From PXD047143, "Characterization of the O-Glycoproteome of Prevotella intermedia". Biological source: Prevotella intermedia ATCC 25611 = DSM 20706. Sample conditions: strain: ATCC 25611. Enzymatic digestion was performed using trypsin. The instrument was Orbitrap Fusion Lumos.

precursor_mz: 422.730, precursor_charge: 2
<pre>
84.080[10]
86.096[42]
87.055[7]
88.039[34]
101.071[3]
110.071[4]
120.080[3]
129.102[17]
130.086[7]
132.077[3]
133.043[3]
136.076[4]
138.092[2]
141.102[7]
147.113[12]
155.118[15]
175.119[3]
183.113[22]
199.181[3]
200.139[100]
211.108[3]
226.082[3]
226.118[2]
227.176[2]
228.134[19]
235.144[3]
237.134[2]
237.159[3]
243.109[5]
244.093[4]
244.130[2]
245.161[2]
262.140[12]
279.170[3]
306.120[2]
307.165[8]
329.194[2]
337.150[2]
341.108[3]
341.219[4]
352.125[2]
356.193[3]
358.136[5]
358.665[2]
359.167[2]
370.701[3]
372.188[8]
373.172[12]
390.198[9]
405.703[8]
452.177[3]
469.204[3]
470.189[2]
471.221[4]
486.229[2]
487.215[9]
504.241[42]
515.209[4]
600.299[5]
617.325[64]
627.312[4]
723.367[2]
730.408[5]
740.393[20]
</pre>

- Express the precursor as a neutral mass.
  843.445 Da, found by subtracting 1.00728 from the m/z and multiplying the difference by 2.

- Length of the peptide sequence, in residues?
  Peptide length = 7 residues.

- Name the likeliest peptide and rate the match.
  NLLNQDK
P(correct): 99%

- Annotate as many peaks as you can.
  y(1)	147.113
y(2)	262.140
y(3)	390.198
y(4)	504.241
y(5)	617.325
y(6)	730.408
b(2)	228.134
b(3)	341.219
y(1)-18	129.102
y(1)-17	130.086
y(2)-18	244.130
y(3)-18	372.188
y(3)-17	373.172
y(4)-18	486.229
y(4)-17	487.215
y(5)-17	600.299
b(2)-17	211.108
a(1)	87.055
a(2)	200.139
internal-LL-28	199.181
internal-LL	227.176
internal-NQ	243.109
internal-QD	244.093
internal-LNQ	356.193
internal-NQD	358.136
internal-LNQD	471.221
immonium K-17	84.080
immonium L/I	86.096
immonium D	88.039
immonium Q	101.071

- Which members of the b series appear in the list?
  b2 and b3.

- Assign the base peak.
  m/z 200.139 = a(2); the first 2 residues (NL), charge 1+, minus CO.

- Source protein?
  Putative zinc-ribbon domain-containing protein (PIOMA14_I_0614, A0A0S3UHY0), residues 203 to 209 (not unique: other genes encoding it, 13).

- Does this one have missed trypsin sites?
  None.